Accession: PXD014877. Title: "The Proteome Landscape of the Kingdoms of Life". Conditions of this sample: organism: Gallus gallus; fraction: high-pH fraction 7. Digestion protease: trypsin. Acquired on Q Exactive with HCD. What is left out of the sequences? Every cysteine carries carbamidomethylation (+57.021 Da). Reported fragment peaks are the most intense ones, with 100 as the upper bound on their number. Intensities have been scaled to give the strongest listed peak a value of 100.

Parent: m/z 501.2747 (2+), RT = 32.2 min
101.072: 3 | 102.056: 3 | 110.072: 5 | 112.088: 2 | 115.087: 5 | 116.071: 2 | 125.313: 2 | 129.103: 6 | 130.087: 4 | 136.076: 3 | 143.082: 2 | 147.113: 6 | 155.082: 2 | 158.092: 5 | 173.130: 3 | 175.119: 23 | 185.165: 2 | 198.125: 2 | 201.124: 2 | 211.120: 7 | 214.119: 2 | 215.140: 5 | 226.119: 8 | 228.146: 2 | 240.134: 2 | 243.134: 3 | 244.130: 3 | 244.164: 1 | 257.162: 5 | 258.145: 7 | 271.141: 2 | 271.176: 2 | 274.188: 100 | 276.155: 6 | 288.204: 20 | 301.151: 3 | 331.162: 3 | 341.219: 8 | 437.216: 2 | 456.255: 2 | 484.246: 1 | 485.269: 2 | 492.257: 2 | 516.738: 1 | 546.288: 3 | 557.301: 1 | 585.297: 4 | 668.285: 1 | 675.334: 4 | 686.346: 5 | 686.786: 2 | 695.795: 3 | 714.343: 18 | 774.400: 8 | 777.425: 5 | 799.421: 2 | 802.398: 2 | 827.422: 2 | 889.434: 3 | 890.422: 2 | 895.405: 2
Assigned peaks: 175.119 y1 | 288.204 y2 | 546.288 y4 | 331.162 y5++ | 774.400 y6 | 228.146 b2 | 456.255 b4 | 585.297 b5 | 714.343 b6 | 827.422 b7 | 158.092 y1-NH3 | 271.176 y2-NH3 | 211.120 b2-NH3 | 686.346 a6 | 102.056 imm. E | 112.088 imm. R-NH3
Candidates:
- ARIDEEIR: 90%
Modifications: none; Molecular formula: C41H72N14O15; Calculated mass: 1000.5302 Da; Error: +4.7 ppm; Bonds covered: 6 of 7; Order not fixed by the main ion series: A1-R2